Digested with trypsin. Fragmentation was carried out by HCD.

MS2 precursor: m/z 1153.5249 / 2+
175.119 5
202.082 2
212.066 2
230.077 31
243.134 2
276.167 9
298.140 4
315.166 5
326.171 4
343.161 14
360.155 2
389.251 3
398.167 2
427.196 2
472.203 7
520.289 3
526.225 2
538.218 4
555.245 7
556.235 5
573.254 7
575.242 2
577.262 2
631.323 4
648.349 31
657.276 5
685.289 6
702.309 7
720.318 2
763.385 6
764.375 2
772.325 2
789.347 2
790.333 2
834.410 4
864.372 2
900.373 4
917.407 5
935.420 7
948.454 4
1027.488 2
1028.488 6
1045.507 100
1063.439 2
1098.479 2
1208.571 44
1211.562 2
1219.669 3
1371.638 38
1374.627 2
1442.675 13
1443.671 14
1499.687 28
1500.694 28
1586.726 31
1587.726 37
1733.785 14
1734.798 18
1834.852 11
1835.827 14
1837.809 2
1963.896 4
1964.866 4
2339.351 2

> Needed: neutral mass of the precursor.
The calculation (m/z − 1.00728) × 2 returns 2305.035 Da.

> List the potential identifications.
DNIETFSGAYYPNADQMITR
ID confidence: 99%
Other candidates: none close

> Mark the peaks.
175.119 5 y1
202.082 2 a2
212.066 2 b2-H2O
230.077 31 b2
243.134 2 int. IE
276.167 9 y2
298.140 4 none
315.166 5 a3
326.171 4 none
343.161 14 b3
360.155 2 none
389.251 3 y3
398.167 2 int. PNAD
427.196 2 none
472.203 7 b4
520.289 3 y4
526.225 2 int. PNADQ
538.218 4 none
555.245 7 b5-H2O
556.235 5 none
573.254 7 b5
575.242 2 none
577.262 2 none
631.323 4 y5-NH3
648.349 31 y5
657.276 5 none
685.289 6 none
702.309 7 b6-H2O
720.318 2 b6
763.385 6 y6
764.375 2 none
772.325 2 none
789.347 2 b7-H2O
790.333 2 b7-NH3
834.410 4 y7
864.372 2 b8
900.373 4 none
917.407 5 b9-H2O
935.420 7 b9
948.454 4 y8
1027.488 2 y9-H2O
1028.488 6 y9-NH3
1045.507 100 y9
1063.439 2 none
1098.479 2 b10
1208.571 44 y10
1211.562 2 none
1219.669 3 none
1371.638 38 y11
1374.627 2 none
1442.675 13 y12
1443.671 14 y12 M+1
1499.687 28 y13
1500.694 28 y13 M+1
1586.726 31 y14
1587.726 37 y14 M+1
1733.785 14 y15
1734.798 18 y15 M+1
1834.852 11 y16
1835.827 14 none
1837.809 2 none
1963.896 4 y17
1964.866 4 none
2339.351 2 none

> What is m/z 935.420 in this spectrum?
The m/z 935.420 peak is b9, meaning the first 9 residues (DNIETFSGA), charge 1+.

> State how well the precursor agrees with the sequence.
From the calculated m/z, 1153.5233, an error of +1.4 ppm follows.

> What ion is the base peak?
m/z 1045.507 is due to y9, that is, the last 9 residues (PNADQMITR), charge 1+.